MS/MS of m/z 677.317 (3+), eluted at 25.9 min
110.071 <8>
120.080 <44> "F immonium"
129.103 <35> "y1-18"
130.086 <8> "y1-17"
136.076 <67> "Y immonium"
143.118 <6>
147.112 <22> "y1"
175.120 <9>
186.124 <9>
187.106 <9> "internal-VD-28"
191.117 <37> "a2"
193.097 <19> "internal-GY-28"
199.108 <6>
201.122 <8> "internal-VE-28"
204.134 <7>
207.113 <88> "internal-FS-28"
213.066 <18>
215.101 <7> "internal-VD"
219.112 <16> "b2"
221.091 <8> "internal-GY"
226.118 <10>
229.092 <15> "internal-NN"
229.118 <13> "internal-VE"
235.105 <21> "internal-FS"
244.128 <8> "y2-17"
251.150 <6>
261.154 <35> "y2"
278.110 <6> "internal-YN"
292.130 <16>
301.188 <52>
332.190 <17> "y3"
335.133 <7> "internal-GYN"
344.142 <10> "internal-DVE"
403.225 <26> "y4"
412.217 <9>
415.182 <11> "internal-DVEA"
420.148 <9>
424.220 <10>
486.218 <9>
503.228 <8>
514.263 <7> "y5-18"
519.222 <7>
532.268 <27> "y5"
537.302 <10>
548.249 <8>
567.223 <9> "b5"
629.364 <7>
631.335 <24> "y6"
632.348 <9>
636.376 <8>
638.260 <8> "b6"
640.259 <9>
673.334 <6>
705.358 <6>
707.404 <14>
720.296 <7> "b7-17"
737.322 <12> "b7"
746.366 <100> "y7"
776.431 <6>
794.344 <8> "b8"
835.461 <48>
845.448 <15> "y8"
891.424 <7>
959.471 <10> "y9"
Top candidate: AFSNM[+15.9949]AVGYNNVDVEAANK (99%)
PTMs: oxidation on M5
Formula: C86H132N24O31S
Explained intensity: 69%
Bond coverage: 14 of 18
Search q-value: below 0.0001
Observed mass: 2028.929 Da

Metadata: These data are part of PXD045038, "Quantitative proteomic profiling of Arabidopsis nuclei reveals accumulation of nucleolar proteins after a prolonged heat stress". The sample was taken from Arabidopsis thaliana. Sample conditions: strain: Col-0; material: seedling nuclei; time: 15-day-old seedlings; medium: MS medium with 1% sucrose; extract: nuclear protein extract. Proteins were cut into peptides with trypsin. Run on Q Exactive Plus.